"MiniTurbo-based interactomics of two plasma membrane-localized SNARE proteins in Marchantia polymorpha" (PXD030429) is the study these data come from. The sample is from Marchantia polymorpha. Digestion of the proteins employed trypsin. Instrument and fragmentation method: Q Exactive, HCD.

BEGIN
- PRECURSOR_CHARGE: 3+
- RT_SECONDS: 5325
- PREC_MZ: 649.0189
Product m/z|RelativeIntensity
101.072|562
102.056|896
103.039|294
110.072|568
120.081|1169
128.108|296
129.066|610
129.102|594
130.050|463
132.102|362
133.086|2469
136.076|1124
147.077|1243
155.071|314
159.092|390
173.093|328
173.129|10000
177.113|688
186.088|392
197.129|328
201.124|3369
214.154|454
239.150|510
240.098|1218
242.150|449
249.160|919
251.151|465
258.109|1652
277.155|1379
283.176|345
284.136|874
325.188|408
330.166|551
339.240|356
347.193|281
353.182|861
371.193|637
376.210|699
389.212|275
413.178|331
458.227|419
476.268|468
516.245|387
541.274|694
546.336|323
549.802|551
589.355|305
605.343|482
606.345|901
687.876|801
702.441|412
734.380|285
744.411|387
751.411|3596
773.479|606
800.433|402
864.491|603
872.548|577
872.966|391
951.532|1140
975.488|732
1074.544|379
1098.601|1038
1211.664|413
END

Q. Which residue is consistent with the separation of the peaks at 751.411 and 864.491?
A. The step is 113.080; leucine or isoleucine (L/I) has residue mass 113.084 and matches it.

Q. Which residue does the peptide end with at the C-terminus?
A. Residue: glutamine (Q).

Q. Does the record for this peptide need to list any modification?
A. Nope.

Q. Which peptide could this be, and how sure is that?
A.
1. SLEQIYLFSLPIKEHQ (99%)

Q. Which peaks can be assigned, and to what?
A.
| m/z | ion |
|---|---|
| 147.077 | y(1) |
| 284.136 | y(2) |
| 413.178 | y(3) |
| 541.274 | y(4) |
| 751.411 | y(6) |
| 376.210 | y(6) 2+ |
| 864.491 | y(7) |
| 951.532 | y(8) |
| 476.268 | y(8) 2+ |
| 1098.601 | y(9) |
| 549.802 | y(9) 2+ |
| 606.345 | y(10) 2+ |
| 687.876 | y(11) 2+ |
| 744.411 | y(12) 2+ |
| 872.966 | y(14) 2+ |
| 201.124 | b(2) |
| 330.166 | b(3) |
| 458.227 | b(4) |
| 734.380 | b(6) |
| 129.066 | y(1)-H2O |
| 130.050 | y(1)-NH3 |
| 173.129 | a(2) |
| 214.154 | QI-CO internal |
| 240.098 | EQ-H2O internal |
| 242.150 | QI internal |
| 249.160 | IY-CO internal |
| 258.109 | EQ internal |
| 277.155 | IY internal |
| 339.240 | PIK internal |
| 353.182 | LEQ-H2O internal |
| 371.193 | LEQ internal |
| 605.343 | PIKEH internal |
| 101.072 | imm(Q) |
| 102.056 | imm(E) |
| 110.072 | imm(H) |
| 120.081 | imm(F) |
| 136.076 | imm(Y) |

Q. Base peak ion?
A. m/z 173.129, ion a(2), the first 2 residues (SL), charge 1+, minus CO.